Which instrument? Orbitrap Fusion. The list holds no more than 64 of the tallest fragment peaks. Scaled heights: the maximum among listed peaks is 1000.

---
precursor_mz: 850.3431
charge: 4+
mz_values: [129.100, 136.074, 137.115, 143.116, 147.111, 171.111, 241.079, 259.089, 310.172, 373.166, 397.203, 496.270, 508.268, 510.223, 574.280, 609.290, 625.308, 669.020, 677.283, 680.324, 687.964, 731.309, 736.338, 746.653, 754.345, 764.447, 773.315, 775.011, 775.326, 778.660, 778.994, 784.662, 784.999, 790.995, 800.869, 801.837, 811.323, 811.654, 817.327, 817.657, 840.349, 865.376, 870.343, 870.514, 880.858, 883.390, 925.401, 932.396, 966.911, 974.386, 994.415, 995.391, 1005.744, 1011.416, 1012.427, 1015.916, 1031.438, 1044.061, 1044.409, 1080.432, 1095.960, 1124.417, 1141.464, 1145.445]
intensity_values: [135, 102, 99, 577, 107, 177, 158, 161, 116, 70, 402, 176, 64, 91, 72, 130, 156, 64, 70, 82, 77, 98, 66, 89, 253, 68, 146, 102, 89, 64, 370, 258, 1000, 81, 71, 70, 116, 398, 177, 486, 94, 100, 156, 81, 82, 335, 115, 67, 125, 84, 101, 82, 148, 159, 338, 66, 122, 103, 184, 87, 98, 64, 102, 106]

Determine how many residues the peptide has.
28 residues.

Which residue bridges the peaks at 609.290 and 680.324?
The step is 71.034; alanine (A) has residue mass 71.037 and matches it.

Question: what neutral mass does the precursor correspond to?
Neutral mass = 4 × (m/z − 1.00728) = 3397.343 Da.

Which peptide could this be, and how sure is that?
AVSDVHAVKEDRENS[Phospho]DDT[Phospho]EEEEEEVSYK
Confidence in the match: 98%

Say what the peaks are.
143.12 = a2, 397.20 = y3, 1012.43 = y8, 883.39 = y7, 754.35 = y6, 171.11 = b2, 496.27 = y4, 625.31 = y5, 129.10 = y1-H2O, 609.29 = b6, 310.17 = y2, 925.40 = b17-H3PO4++, 147.11 = y1, 1141.46 = y9, 136.07 = imm. Y, 994.42 = y8-H2O, 865.38 = y7-H2O, 1080.43 = b19-H3PO4++, 974.39 = b17++, 995.39 = y8-NH3, 680.32 = b7, 373.17 = b4, 677.28 = y11-H3PO4++, 1015.92 = b18-H3PO4++, 736.34 = y6-H2O

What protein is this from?
Zinc finger protein 652 (ZNF652, Q9Y2D9), residues 86 to 113.

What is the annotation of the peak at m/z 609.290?
At m/z 609.290 the ion is b6, which denotes the first 6 residues (AVSDVH), charge 1+.

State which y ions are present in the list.
y1, y2, y3, y4, y5, y6, y7, y8 and y9.

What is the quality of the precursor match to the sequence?
We calculate m/z 850.3422, so the error is +1.1 ppm.